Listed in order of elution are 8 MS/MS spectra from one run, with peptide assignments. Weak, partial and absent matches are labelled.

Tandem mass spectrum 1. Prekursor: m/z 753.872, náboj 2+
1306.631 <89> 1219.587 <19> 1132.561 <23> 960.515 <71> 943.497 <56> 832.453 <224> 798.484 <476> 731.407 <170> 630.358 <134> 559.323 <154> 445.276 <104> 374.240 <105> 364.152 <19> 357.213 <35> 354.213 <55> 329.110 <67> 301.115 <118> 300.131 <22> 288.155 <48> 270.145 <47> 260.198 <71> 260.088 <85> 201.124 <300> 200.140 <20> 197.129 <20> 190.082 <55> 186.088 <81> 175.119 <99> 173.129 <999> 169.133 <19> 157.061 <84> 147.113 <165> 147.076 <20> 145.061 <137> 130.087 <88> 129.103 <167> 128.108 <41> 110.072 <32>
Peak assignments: 147.11: y1; 260.20: y2; 374.24: y3; 445.28: y4; 559.32: y5; 630.36: y6; 731.41: y7; 832.45: y8; 960.52: y9; 1132.56: y10; 1219.59: y11; 1306.63: y12; 201.12: b2; 288.16: b3; 129.10: y1-H2O; 130.09: y1-NH3; 357.21: y3-NH3; 270.15: b3-H2O; 173.13: a2; 186.09: AN internal; 260.09: SD[Carbamidomethyl] internal; 300.13: NAN internal; 301.12: D[Carbamidomethyl]Q internal
Matches:
1) SISSD[Carbamidomethyl]QTTANANIK (fairly confident, 90%)

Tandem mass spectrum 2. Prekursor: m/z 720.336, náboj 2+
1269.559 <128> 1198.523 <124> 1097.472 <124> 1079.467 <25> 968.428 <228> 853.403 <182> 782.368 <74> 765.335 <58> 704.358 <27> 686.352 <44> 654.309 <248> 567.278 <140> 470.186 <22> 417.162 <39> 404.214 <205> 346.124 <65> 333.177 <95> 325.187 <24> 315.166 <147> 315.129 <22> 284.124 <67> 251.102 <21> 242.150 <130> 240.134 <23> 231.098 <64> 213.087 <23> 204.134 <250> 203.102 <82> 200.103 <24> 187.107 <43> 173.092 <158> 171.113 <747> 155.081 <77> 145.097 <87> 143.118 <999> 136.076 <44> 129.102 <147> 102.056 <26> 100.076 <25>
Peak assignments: 204.13: y1; 333.18: y2; 404.21: y3; 567.28: y4; 654.31: y5; 782.37: y6; 853.40: y7; 968.43: y8; 1097.47: y9; 1198.52: y10; 1269.56: y11; 171.11: b2; 242.15: b3; 187.11: y1-NH3; 315.17: y2-H2O; 765.34: y6-NH3; 1079.47: y9-H2O; 325.19: b4-H2O; 143.12: a2; 145.10: AT-CO internal; 155.08: AT-H2O internal; 173.09: AT internal; 200.10: AQ internal; 203.10: TE-CO internal; 213.09: TE-H2O internal; 231.10: TE internal; 251.10: SY internal; 315.13: DAQ internal; 346.12: TED internal; 417.16: ATED internal; 102.06: imm E; 136.08: imm Y
Matches:
1) AVATEDAQSYAEK[Carbamidomethyl] (tentative, 50%)
2) AVATEDAQSYAE[Carbamidomethyl]K (doubtful, 25%)
The doubt is over which residue is modified.

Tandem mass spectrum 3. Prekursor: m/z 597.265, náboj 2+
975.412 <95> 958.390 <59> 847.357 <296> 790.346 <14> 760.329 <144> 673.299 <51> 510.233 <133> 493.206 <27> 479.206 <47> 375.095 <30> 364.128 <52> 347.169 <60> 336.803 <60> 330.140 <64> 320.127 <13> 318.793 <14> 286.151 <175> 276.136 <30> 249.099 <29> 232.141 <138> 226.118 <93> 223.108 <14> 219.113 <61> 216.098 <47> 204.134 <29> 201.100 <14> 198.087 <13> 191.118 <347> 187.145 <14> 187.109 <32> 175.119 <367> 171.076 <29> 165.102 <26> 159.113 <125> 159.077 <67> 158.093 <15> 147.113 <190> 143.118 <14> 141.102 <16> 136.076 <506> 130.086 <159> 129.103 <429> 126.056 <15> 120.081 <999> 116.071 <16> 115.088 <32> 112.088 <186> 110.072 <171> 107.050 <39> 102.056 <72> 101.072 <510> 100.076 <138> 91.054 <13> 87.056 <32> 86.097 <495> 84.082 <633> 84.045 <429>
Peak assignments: 175.12: y1; 510.23: y3; 673.30: y4; 760.33: y5; 975.41: y7; 219.11: b2; 347.17: b3; 847.36: b7; 158.09: y1-NH3; 493.21: y3-NH3; 958.39: y7-NH3; 479.21: y7-H2O²⁺; 201.10: b2-H2O; 330.14: b3-NH3; 191.12: a2; 198.09: QS-H2O internal; 216.10: QS internal; 276.14: FQ internal; 84.05: imm Q-NH3; 101.07: imm Q; 112.09: imm R-NH3; 120.08: imm F; 136.08: imm Y
Matches:
1) AFQSSYYD[Carbamidomethyl]R (leaning, 75%)

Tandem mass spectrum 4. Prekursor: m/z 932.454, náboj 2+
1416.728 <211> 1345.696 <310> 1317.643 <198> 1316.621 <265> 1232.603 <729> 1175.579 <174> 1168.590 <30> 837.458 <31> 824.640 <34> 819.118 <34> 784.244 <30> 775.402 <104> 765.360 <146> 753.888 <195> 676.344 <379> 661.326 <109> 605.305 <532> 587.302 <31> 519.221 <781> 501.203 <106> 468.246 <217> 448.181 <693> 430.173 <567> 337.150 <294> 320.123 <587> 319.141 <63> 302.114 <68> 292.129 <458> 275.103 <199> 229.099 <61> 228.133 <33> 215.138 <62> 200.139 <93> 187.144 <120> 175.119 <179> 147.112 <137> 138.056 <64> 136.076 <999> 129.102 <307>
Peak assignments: 147.11: y1; 468.25: y4; 605.31: y5; 676.34: y6; 775.40: y7; 1175.58: y12; 1232.60: y13; 1345.70: y14; 1416.73: y15; 320.12: b2; 448.18: b3; 519.22: b4; 129.10: y1-H2O; 587.30: y5-H2O; 302.11: b2-H2O; 430.17: b3-H2O; 501.20: b4-H2O; 292.13: a2; 228.13: LGG internal; 136.08: imm Y
Matches:
1) [Formyl]-QYQALGGGANTVAHGYTK (fairly confident, 85%)
Protein match: Aquaporin PIP1-1 (PIP1-1, P61837)

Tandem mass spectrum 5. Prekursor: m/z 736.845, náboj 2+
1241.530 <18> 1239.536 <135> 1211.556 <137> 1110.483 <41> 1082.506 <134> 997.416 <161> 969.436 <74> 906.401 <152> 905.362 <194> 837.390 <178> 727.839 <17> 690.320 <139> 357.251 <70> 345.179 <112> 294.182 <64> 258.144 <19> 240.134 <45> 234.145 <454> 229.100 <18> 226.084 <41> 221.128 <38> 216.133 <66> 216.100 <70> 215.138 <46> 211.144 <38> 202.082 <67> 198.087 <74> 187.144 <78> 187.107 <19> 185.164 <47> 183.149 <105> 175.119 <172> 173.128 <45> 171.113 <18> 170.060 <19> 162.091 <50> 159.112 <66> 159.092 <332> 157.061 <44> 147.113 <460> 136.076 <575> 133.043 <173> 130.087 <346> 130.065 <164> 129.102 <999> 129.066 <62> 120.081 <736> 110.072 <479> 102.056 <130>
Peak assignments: 147.11: y1; 234.15: y2; 690.32: b5; 837.39: b6; 997.42: b7; 1239.54: b9; 129.10: y1-H2O; 130.09: y1-NH3; 216.13: y2-H2O; 345.18: y3-H2O; 162.09: a1; 1211.56: a9; 727.84: parent-H2O²⁺; 102.06: imm E; 120.08: imm F; 133.04: imm C(cam)
Matches:
1) [Acetyl]-FTRNEFC[Carbamidomethyl]LESK (leaning, 80%)

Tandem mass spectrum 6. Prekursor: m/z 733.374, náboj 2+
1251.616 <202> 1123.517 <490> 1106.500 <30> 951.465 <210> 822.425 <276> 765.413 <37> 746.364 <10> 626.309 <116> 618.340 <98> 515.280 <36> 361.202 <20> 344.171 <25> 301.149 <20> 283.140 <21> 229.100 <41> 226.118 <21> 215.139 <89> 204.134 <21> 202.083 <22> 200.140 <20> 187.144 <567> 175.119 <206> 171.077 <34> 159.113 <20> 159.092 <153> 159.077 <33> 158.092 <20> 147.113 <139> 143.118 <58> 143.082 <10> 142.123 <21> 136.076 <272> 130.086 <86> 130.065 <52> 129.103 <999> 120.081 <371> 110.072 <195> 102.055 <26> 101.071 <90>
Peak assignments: 175.12: y1; 361.20: y2; 618.34: y5; 765.41: y6; 822.43: y7; 951.47: y8; 1123.52: y9; 1251.62: y10; 626.31: y10²⁺; 215.14: b2; 515.28: b4; 158.09: y1-NH3; 344.17: y2-NH3; 1106.50: y9-NH3; 187.14: a2; 301.15: KD[Carbamidomethyl] internal; 102.06: imm E; 120.08: imm F; 159.09: imm W
Matches:
1) TIKD[Carbamidomethyl]EGFGSLWR (leaning, 75%)

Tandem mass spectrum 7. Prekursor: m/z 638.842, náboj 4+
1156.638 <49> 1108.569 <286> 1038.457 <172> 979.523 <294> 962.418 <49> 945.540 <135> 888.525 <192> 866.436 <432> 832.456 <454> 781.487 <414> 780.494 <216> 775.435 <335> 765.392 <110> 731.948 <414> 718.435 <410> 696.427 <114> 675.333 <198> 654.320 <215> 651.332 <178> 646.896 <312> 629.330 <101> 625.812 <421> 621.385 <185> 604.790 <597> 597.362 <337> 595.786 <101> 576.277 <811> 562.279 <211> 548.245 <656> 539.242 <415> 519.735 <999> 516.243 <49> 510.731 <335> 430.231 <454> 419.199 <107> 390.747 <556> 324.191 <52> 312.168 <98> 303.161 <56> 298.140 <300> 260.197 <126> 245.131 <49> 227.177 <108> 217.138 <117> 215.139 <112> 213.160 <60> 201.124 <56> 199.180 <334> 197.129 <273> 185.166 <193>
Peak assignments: 260.20: y2; 775.44: y6; 832.46: y7; 945.54: y8; 419.20: b7²⁺; 1038.46: b9; 519.74: b9²⁺; 576.28: b10²⁺; 625.81: b11²⁺; 510.73: b9-H2O²⁺; 215.14: a2; 516.24: NKTD[Carbamidomethyl] internal
Matches:
1) ELRDHADSNIVIMLIGNKTD[Carbamidomethyl]LK (doubtful, 30%)
2) ELRDHADSNIVIMLIGNK[Carbamidomethyl]TDLK (doubtful, 5%)
The doubt is over which residue is modified.

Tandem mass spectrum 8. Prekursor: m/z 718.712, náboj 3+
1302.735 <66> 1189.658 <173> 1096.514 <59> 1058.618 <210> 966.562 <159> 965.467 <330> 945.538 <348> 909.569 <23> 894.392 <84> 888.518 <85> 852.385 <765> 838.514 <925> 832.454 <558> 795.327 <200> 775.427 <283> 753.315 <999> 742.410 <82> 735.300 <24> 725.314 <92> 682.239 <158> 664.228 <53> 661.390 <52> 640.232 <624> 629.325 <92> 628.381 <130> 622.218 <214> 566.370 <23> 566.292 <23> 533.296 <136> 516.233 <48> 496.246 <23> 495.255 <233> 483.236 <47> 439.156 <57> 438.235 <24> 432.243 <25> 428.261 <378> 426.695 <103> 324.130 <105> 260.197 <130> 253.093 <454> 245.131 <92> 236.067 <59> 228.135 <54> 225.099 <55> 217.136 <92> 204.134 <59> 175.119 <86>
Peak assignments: 260.20: y2; 432.24: y3; 533.30: y4; 661.39: y5; 775.43: y6; 832.45: y7; 945.54: y8; 1058.62: y9; 1189.66: y10; 1302.74: y11; 253.09: b2; 324.13: b3; 439.16: b4; 640.23: b6; 753.32: b7; 852.39: b8; 426.70: b8²⁺; 965.47: b9; 483.24: b9²⁺; 1096.51: b10; 622.22: b6-H2O; 735.30: b7-H2O; 225.10: a2; 217.14: IM-CO internal; 228.14: NI internal; 245.13: IM internal
Matches:
1) DHADSNIVIMLIGNKTD[Carbamidomethyl]LK (leaning, 75%)

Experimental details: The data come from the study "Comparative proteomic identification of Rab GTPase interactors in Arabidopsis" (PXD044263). The biological source of the sample is Arabidopsis thaliana. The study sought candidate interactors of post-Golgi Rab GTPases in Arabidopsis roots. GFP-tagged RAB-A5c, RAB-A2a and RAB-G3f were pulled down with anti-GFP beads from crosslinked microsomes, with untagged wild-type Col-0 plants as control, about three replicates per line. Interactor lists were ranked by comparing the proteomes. The digestion used trypsin. Instrument of acquisition: Q Exactive.